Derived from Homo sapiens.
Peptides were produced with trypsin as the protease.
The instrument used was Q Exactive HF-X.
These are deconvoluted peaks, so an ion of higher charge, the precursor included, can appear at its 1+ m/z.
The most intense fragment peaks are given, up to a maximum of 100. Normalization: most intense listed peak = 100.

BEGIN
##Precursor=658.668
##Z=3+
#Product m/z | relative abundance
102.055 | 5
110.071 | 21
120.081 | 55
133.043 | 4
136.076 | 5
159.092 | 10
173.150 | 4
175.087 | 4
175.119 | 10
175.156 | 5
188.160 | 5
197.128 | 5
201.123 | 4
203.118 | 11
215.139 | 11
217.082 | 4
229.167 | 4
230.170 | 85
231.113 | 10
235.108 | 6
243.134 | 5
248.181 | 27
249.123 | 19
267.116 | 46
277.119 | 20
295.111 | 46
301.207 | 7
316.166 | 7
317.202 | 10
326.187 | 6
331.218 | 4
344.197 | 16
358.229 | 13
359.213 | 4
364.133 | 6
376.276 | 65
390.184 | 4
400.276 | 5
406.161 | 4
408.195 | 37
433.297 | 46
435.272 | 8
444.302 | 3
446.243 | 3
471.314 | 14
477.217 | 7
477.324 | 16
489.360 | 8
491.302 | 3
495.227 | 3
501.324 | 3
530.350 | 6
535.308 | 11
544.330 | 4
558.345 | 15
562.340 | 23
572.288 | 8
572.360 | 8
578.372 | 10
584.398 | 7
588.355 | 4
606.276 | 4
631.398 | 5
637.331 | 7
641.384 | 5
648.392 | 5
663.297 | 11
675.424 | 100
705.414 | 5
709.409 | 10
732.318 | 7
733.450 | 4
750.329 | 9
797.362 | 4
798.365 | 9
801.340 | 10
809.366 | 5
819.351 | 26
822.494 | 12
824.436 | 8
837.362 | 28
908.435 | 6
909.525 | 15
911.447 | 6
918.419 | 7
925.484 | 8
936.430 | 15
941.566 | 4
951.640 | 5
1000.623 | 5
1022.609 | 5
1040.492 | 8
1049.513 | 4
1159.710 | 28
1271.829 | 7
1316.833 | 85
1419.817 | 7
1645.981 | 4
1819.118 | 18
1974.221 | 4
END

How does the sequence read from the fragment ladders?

A neutral mass of 1972.982 Da follows from the precursor at m/z 658.668 with charge 3+.

The y-ion series, read from the C-terminus, with a start of 19.018 (water plus a proton):
y1 376.276: +357.258 = K(+229.16)
y2 433.297: +57.021 = G
y3 562.340: +129.043 = E
y4 709.409: +147.069 = F
y5 824.436: +115.027 = D
y6 925.484: +101.048 = T
From the end of the y ladder to the whole peptide (MH+): 1048.51 = a gap (residues unknown)

With a proton (1.007) as the starting point, the b ladder from the N-terminus reads:
b1 359.213: +358.206 = E with the terminal +229.16
b2 446.243: +87.030 = S
b3 606.276: +160.033 = C(+57.02)
b4 663.297: +57.021 = G
b5 750.329: +87.032 = S
b6 837.362: +87.033 = S
b7 936.430: +99.068 = V
b8 1049.513: +113.083 = L/I

The peptide assignment is [+229.1629]-ESC[+57.0215]GSSVLTDFEGK[+229.1629], for which the calculated mass is 1972.982 Da. Telling L from I takes more than these masses.

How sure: very strong, 99%
Marked peaks: Imm-E at 102.06; Imm-F at 120.08; Imm-C(cam) at 133.04; cleaved tag at 230.17; a1 at 331.22; b1 at 359.21; y1 at 376.28; y2 at 433.30; b2 at 446.24; y3-H2O at 544.33; y3 at 562.34; b3 at 606.28; b4 at 663.30; y4 at 709.41; b5-H2O at 732.32; b5 at 750.33; a6 at 809.37; b6-H2O at 819.35; y5 at 824.44; b6 at 837.36; a7 at 908.44; b7-H2O at 918.42; y6 at 925.48; b7 at 936.43; b8 at 1049.51